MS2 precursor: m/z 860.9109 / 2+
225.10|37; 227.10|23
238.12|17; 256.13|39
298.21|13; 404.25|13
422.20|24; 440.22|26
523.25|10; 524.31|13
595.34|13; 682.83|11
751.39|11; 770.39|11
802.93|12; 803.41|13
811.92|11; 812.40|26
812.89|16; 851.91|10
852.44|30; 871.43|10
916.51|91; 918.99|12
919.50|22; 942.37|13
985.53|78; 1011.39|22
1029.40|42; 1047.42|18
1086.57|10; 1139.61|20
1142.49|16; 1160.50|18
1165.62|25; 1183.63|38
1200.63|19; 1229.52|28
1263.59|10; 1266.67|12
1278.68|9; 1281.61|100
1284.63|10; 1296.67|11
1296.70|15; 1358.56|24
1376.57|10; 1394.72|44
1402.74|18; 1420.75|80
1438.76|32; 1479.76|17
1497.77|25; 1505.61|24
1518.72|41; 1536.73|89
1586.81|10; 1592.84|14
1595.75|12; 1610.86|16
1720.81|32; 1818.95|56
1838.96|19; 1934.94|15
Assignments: 404.25 = y4; 916.51 = y9; 1281.61 = y12; 1536.73 = y15; 440.22 = b5; 985.53 = y10-H3PO4; 1183.63 = y12-H3PO4; 682.83 = y13-H2O^2; 1438.76 = y15-H3PO4; 1518.72 = y15-H2O; 422.20 = b5-H2O; 811.92 = p-H3PO4^2; 851.91 = p-H2O^2; 1720.81 = p; 238.12 = internal PGT-H2O; 256.13 = internal PGT
Proposed sequence: PSPGTPTS[Phospho]PSNLTSGLK (90%)
Chemical formula: C70H118N19O29P; Precursor error: -0.5 ppm; Share of listed intensity explained: 41%; Bond coverage: 4 of 16; Measured neutral mass: 1719.807 Da; Residues the ladder does not order: P1-S2, P3-T5, P6-S8, P9-T13, S14-K17

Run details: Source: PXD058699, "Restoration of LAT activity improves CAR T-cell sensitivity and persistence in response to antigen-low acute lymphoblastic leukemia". Species: Homo sapiens. Proteins were proteolysed with trypsin. Spectrometer: Q Exactive HF-X. Multiply charged fragments may be listed at their singly charged m/z, since the data were charge-deconvoluted.